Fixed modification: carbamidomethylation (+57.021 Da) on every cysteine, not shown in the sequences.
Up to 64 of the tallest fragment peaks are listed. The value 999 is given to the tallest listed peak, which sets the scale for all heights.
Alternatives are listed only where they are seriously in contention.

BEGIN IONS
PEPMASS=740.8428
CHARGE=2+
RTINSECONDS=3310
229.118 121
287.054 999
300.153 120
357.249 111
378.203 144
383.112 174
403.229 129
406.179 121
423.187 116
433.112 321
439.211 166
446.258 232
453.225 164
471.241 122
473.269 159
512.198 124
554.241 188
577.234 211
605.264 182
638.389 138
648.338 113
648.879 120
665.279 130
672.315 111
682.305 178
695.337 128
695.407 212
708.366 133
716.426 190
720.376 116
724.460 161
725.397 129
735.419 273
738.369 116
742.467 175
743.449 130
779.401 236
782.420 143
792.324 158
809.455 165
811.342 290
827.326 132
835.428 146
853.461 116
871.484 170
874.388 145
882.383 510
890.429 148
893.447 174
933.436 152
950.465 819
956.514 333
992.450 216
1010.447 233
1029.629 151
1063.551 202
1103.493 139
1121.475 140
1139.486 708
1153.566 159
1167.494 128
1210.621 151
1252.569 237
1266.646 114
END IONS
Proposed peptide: DLIESEKMEACR
Reliability: fairly confident, 90%
Modifications: only the fixed ones; Elemental formula: C59H101N17O23S2; Monoisotopic mass: 1479.6698 Da; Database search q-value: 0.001; Stretches of unproven order: D1-L2, S5-E9, A10-R12
Marked peaks:
406.179 → y3+
1010.447 → y8+
1139.486 → y9+
1252.569 → y10+
229.118 → b2+
471.241 → b4+
1121.475 → y9-H2O+

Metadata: The biological material was derived from Arabidopsis thaliana. Sample conditions: extract: IgG bead affinity purification, in-gel tryptic digest. Digestion was done with trypsin. Analysis was carried out on maXis.